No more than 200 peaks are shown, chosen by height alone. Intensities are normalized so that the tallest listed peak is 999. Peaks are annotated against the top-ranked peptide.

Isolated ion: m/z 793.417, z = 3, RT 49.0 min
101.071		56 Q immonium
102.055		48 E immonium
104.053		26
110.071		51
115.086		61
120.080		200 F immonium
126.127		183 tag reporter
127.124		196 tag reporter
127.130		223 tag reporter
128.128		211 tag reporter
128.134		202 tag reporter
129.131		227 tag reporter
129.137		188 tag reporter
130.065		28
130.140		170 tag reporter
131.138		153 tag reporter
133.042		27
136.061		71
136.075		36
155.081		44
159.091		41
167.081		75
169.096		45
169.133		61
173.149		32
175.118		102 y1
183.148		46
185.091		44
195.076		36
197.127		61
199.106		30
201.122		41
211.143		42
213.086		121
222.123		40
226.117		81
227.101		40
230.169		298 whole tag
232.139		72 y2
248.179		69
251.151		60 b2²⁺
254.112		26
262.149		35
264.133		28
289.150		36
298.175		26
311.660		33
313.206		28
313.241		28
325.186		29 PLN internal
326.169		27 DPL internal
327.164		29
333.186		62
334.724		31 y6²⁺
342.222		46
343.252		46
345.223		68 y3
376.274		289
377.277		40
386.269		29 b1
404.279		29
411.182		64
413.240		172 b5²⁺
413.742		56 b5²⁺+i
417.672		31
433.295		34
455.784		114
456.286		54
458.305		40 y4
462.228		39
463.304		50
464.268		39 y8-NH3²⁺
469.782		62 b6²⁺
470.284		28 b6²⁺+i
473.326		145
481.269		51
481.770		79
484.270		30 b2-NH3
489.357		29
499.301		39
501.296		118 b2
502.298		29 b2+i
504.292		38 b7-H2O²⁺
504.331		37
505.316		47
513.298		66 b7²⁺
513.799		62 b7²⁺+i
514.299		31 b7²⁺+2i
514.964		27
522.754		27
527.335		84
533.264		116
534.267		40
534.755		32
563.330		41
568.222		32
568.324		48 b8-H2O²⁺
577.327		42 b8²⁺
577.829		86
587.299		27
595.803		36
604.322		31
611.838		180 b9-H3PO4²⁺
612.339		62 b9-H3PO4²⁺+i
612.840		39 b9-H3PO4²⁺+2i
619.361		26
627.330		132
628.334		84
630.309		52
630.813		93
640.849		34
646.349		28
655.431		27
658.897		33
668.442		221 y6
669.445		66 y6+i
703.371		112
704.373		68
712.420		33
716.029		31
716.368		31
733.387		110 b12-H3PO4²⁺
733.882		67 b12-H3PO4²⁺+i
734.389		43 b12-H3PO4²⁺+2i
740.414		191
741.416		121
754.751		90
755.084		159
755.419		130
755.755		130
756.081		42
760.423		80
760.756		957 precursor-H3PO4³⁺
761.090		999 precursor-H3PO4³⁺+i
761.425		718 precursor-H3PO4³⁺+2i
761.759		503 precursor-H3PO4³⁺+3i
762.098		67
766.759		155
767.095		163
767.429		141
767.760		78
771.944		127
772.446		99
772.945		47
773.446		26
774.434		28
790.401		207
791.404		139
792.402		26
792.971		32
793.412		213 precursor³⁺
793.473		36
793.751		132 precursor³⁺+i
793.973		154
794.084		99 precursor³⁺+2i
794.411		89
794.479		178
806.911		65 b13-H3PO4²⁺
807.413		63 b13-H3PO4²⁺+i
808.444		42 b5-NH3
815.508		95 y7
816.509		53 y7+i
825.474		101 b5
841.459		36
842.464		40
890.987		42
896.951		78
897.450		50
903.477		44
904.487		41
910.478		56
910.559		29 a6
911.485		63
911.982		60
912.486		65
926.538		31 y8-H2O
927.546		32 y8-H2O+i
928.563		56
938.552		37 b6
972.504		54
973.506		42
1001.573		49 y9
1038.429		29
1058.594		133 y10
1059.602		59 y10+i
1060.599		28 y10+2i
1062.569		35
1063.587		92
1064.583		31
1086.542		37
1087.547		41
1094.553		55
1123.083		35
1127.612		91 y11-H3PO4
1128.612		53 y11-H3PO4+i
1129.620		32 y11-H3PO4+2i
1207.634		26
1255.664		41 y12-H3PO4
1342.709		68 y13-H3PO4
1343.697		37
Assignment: (tmt)-RDPLNISQS(ph)GGEFPLILGR (90%); or (tmt)-RDPLNIS(ph)QSGGEFPLILGR (5%)
The doubt is over which residue is modified.
Modifications: a TMT 6/10/11-plex tag on the N-terminus and phosphorylation on S9
Matched intensity: 53%
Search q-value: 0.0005
From protein: NAD(P)H oxidoreductase RTN4IP1, mitochondrial (rtn4ip1, Q7T3C7)

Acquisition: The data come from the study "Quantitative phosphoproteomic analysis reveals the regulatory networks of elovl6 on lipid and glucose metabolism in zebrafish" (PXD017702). Material from Danio rerio was analysed. Sample details: material: liver; extract: IMAC phosphopeptide enrichment; tmt mix: wild type and elovl6 knockout livers. Digestion of the proteins employed trypsin. Run on Q Exactive Plus, fragmented with HCD.